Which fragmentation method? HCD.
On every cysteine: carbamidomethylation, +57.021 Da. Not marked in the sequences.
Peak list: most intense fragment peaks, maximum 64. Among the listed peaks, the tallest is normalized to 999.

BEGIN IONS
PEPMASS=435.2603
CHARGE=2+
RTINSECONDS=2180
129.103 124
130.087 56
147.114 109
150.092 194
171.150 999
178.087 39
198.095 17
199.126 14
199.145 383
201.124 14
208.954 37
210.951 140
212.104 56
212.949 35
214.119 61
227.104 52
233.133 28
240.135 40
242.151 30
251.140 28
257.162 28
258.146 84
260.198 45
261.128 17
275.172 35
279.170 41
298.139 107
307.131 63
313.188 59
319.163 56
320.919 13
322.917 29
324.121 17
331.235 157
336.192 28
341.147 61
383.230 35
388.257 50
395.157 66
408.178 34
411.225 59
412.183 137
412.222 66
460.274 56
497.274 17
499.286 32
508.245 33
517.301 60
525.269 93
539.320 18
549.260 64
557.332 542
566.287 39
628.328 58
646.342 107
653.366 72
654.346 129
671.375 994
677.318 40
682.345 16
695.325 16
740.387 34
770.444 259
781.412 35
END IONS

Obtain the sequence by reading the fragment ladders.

For the precursor at m/z 435.2603 in charge state 2+, the neutral mass is 868.506 Da.

In the y series, reading runs from the C-terminus and begins at water plus a proton (19.018):
y1 147.114: +128.096 = K
y2 260.198: +113.084 = L/I
y3 331.235: +71.037 = A
y4 460.274: +129.039 = E
y5 557.332: +97.058 = P
y6 671.375: +114.043 = N
y7 770.444: +99.069 = V
Last y -> MH+ (whole peptide): 99.07 = V

Start at 1.007 (a proton) and follow the b series from the N-terminus:
b2 199.145: +198.138 = perhaps V + V
b3 313.188: +114.043 = N

The peptide comes out as VVNPEALK, calculated mass 868.502 Da. The ladders do not distinguish L from I.

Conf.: 99%
Identified fragments: y(1) +K 147.114, y(2) +L 260.198, y(3) +A 331.235, y(4) +E 460.274, y(5) +P 557.332, y(5)²⁺ 279.170, y(6) +N 671.375, y(6)²⁺ 336.192, y(7) +V 770.444, b(2) +VV 199.145, b(3) +N 313.188, y(1)-H2O 129.103, y(1)-NH3 130.087, y(5)-H2O 539.320, y(6)-H2O 653.366, y(6)-NH3 654.346, a(2) 171.150, internal NP 212.104, internal VN 214.119, internal PE 227.104, internal PEA 298.139, internal NPE 341.147, internal PEAL 411.225, internal NPEA 412.183